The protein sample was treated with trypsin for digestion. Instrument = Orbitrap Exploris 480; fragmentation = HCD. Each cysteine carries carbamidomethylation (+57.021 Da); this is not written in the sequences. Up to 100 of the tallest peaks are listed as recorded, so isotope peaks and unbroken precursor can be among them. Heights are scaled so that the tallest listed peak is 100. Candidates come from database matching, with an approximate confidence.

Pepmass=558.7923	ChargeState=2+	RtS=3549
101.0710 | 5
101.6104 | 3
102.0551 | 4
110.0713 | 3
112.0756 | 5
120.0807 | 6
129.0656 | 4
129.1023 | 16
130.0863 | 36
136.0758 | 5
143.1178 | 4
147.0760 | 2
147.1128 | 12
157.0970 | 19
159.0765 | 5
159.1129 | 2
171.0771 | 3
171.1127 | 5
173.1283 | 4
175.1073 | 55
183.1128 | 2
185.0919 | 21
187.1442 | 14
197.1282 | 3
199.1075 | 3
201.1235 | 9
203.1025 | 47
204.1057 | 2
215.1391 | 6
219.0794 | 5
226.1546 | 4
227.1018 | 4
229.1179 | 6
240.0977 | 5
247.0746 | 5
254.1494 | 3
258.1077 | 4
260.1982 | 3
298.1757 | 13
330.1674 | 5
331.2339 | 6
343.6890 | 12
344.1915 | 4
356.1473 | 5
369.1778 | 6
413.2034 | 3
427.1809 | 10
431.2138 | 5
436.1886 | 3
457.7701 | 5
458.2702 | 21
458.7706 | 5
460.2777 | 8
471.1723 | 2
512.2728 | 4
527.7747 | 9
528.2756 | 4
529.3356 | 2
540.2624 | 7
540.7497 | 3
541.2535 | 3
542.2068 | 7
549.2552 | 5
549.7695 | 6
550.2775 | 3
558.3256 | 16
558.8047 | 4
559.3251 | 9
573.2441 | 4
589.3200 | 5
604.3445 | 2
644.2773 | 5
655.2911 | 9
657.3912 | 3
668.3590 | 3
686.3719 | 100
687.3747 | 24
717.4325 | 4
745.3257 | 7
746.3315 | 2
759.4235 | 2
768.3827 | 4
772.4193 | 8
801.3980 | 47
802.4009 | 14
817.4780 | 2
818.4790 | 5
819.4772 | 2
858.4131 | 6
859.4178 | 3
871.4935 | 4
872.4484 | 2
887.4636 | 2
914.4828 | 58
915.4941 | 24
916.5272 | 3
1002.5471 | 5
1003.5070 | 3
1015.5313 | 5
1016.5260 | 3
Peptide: TTLDPEEALK
Assignment confidence: secure
PTMs: none
Monoisotopic mass: 1115.5710 Da
Precursor mass error: -0.9 ppm
Share of listed intensity explained: 66%
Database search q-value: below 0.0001
Assignments: imm E (102.0551); y1-H2O (129.1023); y1-NH3 (130.0863); y1 (147.1128); a2 (175.1073); b2-H2O (185.0919); internal-TL-CO (187.1442); internal-TL-H2O (197.1282); internal-PE-CO (199.1075); internal-LD-CO (201.1235); b2 (203.1025); b2 13C (204.1057); internal-TL (215.1391); internal-PE (227.1018); internal-LD (229.1179); y2 (260.1982); b3-H2O (298.1757); internal-TLD (330.1674); y3 (331.2339); y6++ (343.6890); y6++ 13C (344.1915); internal-PEE (356.1473); b4-H2O (413.2034); internal-PEEA (427.1809); b4 (431.2138); y4 (460.2777); internal-DPEE (471.1723); internal-PEEAL (540.2624); y5 (589.3200); y6-H2O (668.3590); y6 (686.3719); y6 13C (687.3747); y7 (801.3980); y7 13C (802.4009); y8 (914.4828); y8 13C (915.4941); y9 (1015.5313); y9 13C (1016.5260)